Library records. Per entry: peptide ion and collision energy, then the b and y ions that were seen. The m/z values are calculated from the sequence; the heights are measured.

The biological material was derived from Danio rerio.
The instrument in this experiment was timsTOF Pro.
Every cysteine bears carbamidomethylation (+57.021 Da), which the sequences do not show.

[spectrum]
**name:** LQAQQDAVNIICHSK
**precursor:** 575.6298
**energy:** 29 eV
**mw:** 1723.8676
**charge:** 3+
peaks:
234.1448 17 "y2"
242.1499 58 "b2"
313.1870 35 "b3"
322.6629 15 "y5++"
371.2037 100 "y3"
379.2049 42 "y6++"
436.2263 63 "y7++"
441.2456 31 "b4"
485.7606 25 "y8++"
521.2791 36 "y9++"
531.2344 58 "y4"
569.3042 30 "b5"
578.7926 41 "y10++"
642.8219 31 "y11++"
644.3185 54 "y5"
684.3311 15 "b6"
706.8512 36 "y12++"
742.3698 86 "y13++"
755.3682 31 "b7"
757.4025 50 "y6"
789.8883 29 "b14++"
806.3990 18 "y14++"
854.4366 55 "b8"
871.4454 47 "y7"
968.4796 43 "b9"
970.5139 36 "y8"
1041.5510 18 "y9"
1081.5636 7 "b10"
1156.5779 19 "y10"
1284.6365 16 "y11"

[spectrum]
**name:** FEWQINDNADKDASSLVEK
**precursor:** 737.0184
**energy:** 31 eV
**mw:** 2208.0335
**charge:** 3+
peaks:
463.1976 10 "b3"
488.3079 11 "y4"
488.7691 28 "y9++"
546.2826 16 "y10++"
575.3399 10 "y5"
581.8011 10 "y11++"
591.2562 19 "b4"
638.8226 30 "y12++"
662.3719 13 "y6"
696.3361 17 "y13++"
704.3402 4 "b5"
733.4091 24 "y7"
753.3575 22 "y14++"
809.8996 28 "y15++"
817.8577 17 "b14++"
818.3832 12 "b6"
848.4360 5 "y8"
873.9288 42 "y16++"
933.4101 19 "b7"
966.9685 37 "y17++"
967.4500 100 "b17++"
976.5309 10 "y9"
1031.4899 9 "y18++"
1031.9713 15 "b18++"
1162.5950 4 "y11"

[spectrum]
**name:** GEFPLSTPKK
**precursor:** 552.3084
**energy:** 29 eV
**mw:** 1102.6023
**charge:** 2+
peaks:
275.2078 25 "y2"
334.1397 13 "b3"
372.2605 41 "y3"
431.1925 5 "b4"
473.3082 24 "y4"
544.2766 42 "b5"
560.3402 32 "y5"
631.3086 19 "b6"
673.4243 17 "y6"
732.3563 9 "b7"
770.4771 100 "y7"
917.5455 17 "y8"
957.5040 4 "b9"

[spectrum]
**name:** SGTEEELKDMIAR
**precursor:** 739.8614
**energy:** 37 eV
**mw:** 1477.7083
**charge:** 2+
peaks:
246.1084 50 "b3"
246.1561 38 "y2"
359.2401 32 "y3"
375.1510 85 "b4"
490.2806 100 "y4"
504.1936 9 "b5"
605.3076 59 "y5"
633.2362 21 "b6"
733.4025 32 "y6"
746.3203 25 "b7"
846.4866 53 "y7"
975.5292 24 "y8"
989.4422 19 "b9"
1104.5718 42 "y9"
1120.4827 12 "b10"
1233.6144 8 "y10"
1304.6039 8 "b12"

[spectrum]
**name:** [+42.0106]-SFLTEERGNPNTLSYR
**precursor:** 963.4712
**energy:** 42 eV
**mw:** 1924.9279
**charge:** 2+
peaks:
338.1823 22 "y2"
425.2143 67 "y3"
538.2984 22 "y4"
620.2926 6 "b5"
749.3352 6 "b6"
753.3890 11 "y6"
850.4418 6 "y7"
905.4363 19 "b7"
962.4578 12 "b8"
964.4847 100 "y8"
1076.5007 18 "b9"

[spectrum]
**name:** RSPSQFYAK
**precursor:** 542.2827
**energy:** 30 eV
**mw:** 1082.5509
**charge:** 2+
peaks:
218.1499 34 "y2"
244.1404 32 "b2"
341.1932 30 "b3"
381.2133 52 "y3"
428.2252 75 "b4"
528.2817 53 "y4"
556.2838 100 "b5"
656.3402 17 "y5"
703.3522 94 "b6"
743.3723 15 "y6"
840.4250 21 "y7"
866.4155 8 "b7"
927.4570 16 "y8"
937.4526 25 "b8"

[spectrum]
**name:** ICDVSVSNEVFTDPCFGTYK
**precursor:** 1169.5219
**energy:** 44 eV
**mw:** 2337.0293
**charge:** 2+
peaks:
389.1489 60 "b3"
411.2238 30 "y3"
468.2453 100 "y4"
488.2173 39 "b4"
575.2494 61 "b5"
615.3137 50 "y5"
674.3178 43 "b6"
761.3498 11 "b7"
872.3971 39 "y7"
875.3928 11 "b8"
987.4241 12 "y8"
1004.4354 45 "b9"
1088.4717 32 "y9"
1103.5038 38 "b10"
1235.5402 12 "y10"
1250.5721 45 "b11"
1334.6085 26 "y11"
1351.6199 35 "b12"
1466.6467 26 "b13"
1577.6941 11 "y13"